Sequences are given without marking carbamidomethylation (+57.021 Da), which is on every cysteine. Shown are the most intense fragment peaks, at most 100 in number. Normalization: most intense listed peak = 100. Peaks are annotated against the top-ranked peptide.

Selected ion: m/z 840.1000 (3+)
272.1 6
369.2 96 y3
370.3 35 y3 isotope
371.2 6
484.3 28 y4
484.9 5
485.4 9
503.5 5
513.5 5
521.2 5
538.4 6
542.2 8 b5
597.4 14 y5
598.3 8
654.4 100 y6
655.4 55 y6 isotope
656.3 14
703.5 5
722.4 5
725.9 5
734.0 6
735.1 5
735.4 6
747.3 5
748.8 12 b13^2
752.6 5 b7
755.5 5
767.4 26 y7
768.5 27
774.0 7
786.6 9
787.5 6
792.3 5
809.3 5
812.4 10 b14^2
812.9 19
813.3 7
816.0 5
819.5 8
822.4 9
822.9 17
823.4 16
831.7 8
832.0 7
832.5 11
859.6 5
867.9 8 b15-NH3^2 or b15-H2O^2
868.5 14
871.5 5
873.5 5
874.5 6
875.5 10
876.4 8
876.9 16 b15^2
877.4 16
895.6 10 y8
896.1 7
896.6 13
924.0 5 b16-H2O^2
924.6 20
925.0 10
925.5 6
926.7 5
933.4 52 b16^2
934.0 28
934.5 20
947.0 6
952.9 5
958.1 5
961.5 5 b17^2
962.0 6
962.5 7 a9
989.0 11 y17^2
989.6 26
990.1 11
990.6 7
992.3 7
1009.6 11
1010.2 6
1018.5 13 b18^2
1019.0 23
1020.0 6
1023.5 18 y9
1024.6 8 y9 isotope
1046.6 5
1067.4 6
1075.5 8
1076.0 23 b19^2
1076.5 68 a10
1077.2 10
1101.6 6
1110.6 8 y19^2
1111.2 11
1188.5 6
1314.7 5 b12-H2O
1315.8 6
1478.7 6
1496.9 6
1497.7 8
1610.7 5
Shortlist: {"EAVELPLTHNDLYQQIGIDPPR": "almost certain, 99%"}
Mods: none | Precursor mass error: -3.2 ppm | Cleavages seen: 10 of 21 | Measured neutral mass: 2517.278 Da | Order not fixed by the main ion series: E1-V3, E4-L5, P6-L7, T8-Y13, P20-R22

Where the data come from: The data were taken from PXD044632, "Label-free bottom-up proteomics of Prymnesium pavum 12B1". Sample source (organism): Prymnesium parvum. Conditions of this sample: strain: 12B1; material: lyophilized cell pellet; extract: tryptic peptides (urea/SDS lysate). Protease: trypsin. Peptides were fragmented with CID and the spectra were recorded on Orbitrap Fusion. Expect fragment mass errors of up to 0.5 m/z.